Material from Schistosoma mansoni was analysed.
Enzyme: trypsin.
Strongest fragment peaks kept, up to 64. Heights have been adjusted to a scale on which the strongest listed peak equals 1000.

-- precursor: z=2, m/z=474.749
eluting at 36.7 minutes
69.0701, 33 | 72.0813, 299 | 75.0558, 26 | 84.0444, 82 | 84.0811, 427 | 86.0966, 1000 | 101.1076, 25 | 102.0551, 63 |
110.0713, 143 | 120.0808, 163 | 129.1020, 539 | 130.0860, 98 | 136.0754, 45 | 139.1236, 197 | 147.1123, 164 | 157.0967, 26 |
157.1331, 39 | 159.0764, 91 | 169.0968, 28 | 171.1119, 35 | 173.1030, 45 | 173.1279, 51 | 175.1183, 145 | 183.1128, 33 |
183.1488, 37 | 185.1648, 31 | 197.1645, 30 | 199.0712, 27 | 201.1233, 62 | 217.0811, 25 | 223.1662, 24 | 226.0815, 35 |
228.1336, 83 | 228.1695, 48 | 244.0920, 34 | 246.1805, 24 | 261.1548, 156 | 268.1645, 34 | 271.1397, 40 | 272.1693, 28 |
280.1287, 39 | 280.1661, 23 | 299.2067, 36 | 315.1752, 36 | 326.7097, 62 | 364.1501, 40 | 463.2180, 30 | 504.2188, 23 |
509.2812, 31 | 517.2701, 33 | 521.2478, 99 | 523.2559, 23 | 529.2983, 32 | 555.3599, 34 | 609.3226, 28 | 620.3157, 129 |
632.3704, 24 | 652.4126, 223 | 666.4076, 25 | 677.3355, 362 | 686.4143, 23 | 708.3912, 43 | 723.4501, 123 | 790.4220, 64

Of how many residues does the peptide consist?
9 residues.

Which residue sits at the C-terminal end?
Arginine [R].

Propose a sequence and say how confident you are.
SAIGVNMTR
Probability: 0.99

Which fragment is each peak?
- 72.0813: immonium V
- 86.0966: immonium L/I
- 159.0764: b2
- 175.1183: y1
- 271.1397: internal GVN
- 504.2188: y4-NH3
- 521.2478: y4
- 620.3157: y5
- 677.3355: y6
- 790.4220: y7

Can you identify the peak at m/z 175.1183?
m/z 175.1183 is due to y1, that is, the last residue (R), charge 1+.